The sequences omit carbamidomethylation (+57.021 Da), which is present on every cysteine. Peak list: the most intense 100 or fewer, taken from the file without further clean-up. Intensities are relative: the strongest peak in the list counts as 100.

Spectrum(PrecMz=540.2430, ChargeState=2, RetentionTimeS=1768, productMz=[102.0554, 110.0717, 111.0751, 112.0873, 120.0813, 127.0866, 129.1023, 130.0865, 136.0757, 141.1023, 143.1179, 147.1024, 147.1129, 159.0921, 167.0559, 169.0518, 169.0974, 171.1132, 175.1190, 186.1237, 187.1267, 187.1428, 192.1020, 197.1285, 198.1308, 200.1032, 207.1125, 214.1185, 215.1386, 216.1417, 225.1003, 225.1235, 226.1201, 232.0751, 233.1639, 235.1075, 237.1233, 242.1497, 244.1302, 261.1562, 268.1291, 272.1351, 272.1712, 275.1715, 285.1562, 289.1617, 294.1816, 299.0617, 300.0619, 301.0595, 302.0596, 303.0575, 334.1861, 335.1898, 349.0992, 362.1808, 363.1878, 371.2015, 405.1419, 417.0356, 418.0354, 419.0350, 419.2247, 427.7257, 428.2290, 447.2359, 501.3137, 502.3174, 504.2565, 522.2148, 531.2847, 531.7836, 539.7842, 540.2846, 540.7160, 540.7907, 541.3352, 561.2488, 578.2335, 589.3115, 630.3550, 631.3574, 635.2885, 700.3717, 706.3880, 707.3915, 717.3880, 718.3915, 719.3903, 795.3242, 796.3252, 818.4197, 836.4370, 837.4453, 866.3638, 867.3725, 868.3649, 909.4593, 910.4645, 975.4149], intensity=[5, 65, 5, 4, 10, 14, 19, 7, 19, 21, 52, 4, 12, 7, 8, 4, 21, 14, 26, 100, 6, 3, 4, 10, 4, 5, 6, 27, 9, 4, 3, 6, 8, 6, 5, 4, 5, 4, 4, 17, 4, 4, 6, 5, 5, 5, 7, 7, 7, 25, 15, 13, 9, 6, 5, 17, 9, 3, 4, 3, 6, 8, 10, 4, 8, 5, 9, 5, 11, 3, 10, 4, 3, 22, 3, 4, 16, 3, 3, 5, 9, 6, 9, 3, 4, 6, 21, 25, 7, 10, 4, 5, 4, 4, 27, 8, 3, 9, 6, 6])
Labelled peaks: y1 +K 147.1129, y2 +N 261.1562, y3 +W 447.2359, y4 +G 504.2565, y6 +CM 795.3242, y7 +A 866.3638, b2 +NV 214.1185, b3 +A 285.1562, y1-H2O 129.1023, y1-NH3 130.0865, y2-NH3 244.1302, b3-NH3 268.1291, a2 186.1237, internal CMG 349.0992, W immonium 159.0921, a2 isotope 187.1267, y6 isotope 796.3252, y7 isotope 867.3725
Call: NVACMGWNK (0.99)
PTMs: only the fixed ones
Calculated mass: 1078.4688 Da
Intensity explained: 27%
Bonds covered: 6 of 8
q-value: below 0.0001
Organism: Chlamydomonas reinhardtii

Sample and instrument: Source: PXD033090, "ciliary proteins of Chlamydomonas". Sample: Chlamydomonas reinhardtii. The enzyme used for digestion was trypsin. Recorded with HCD fragmentation (instrument: Q Exactive HF).